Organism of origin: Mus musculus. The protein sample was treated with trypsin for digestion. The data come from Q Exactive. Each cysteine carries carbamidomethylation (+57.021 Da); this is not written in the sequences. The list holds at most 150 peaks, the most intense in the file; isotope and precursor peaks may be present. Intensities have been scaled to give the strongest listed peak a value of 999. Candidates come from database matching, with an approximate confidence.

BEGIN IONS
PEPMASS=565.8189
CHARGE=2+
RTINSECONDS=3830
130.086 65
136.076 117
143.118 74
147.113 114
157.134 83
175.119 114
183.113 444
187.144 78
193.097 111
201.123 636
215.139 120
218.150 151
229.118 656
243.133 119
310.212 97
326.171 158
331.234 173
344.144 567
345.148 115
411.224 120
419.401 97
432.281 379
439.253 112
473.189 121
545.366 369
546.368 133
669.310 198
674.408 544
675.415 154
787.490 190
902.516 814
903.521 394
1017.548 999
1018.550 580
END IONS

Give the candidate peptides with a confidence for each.
IDDLELTLAK
P(correct): 0.99

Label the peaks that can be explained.
130.086 y1-NH3, 147.113 y1, 187.144 int LT-CO, 201.123 a2, 215.139 int LT, 218.150 y2, 229.118 b2, 243.133 int LE, 331.234 y3, 344.144 b3, 345.148 b3 iso1, 432.281 y4, 473.189 int DDLE, 545.366 y5, 546.368 y5 iso1, 674.408 y6, 675.415 y6 iso1, 787.490 y7, 902.516 y8, 903.521 y8 iso1, 1017.548 y9, 1018.550 y9 iso1

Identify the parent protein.
Myosin-2 (Myh2, G3UW82), residues 961 to 970 (not unique: other genes encoding it, 7).

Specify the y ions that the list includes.
y1, y2, y3, y4, y5, y6, y7, y8 and y9.